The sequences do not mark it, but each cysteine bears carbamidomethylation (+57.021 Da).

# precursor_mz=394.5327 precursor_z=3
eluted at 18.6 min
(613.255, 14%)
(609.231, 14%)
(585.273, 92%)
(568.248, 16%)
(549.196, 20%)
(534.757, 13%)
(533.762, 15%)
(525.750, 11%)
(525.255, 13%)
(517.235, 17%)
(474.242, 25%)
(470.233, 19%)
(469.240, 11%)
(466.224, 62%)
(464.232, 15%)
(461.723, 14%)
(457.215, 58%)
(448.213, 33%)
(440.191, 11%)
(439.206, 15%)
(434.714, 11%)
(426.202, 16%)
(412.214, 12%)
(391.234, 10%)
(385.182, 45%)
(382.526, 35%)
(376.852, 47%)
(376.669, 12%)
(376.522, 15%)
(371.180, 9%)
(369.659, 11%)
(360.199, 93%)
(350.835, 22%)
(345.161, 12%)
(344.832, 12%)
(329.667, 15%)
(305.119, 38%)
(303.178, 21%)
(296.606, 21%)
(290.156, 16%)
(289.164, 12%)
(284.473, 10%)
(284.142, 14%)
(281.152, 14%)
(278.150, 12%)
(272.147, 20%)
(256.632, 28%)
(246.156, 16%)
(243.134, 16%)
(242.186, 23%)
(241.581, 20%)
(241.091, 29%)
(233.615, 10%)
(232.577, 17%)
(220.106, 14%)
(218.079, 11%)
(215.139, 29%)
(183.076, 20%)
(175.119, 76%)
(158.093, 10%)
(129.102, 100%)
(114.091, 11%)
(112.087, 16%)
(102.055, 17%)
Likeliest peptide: LEALKENGGAR + an aluminium ion in place of three protons (+23.958 Da) (site open)
Match confidence: 0.90
Species: Homo sapiens
Observed mass: 1180.576 Da
Labelled peaks:
* 175.119 = y1
* 246.156 = y2
* 303.178 = y3
* 360.199 = y4
* 474.242 = y5
* 434.714 = y8^2
* 470.233 = y9^2
* 534.757 = y10^2
* 243.134 = b2
* 158.093 = y1-NH3
* 457.215 = y5-NH3
* 609.231 = y6-H2O
* 305.119 = y6-H2O^2
* 369.659 = y7-NH3^2
* 426.202 = y8-NH3^2
* 461.723 = y9-NH3^2
* 525.750 = y10-H2O^2
* 215.139 = a2
* 466.224 = int ALKE[Cation:Al]
* 102.055 = Imm-E
* 112.087 = Imm-R-NH3

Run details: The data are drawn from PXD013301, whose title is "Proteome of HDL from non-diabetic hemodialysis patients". Sample: Homo sapiens. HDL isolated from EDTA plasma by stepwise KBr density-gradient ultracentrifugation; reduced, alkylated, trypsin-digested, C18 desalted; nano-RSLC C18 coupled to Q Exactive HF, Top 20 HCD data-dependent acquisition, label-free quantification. Sample conditions: material: HDL from plasma; clinical group: hemodialysis, non-diabetic. enzyme=trypsin.